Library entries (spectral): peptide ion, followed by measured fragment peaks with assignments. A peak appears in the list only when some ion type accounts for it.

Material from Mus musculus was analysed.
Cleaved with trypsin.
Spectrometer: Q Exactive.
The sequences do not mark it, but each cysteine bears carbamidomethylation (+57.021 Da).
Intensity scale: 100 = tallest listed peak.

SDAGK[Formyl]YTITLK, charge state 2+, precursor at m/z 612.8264
130.086 5 y1-NH3
136.076 28 immonium Y
147.113 29 y1
175.071 16 a2
187.144 8 TI-CO internal
203.066 60 b2
214.118 15 GK[Formyl] internal
215.139 12 TI internal
260.197 14 y2
274.103 11 b3
285.155 13 AGK[Formyl] internal
361.244 47 y3
575.376 53 y5
738.437 100 y6
894.533 12 y7
951.547 60 y8
1022.586 15 y9
Probability: 90%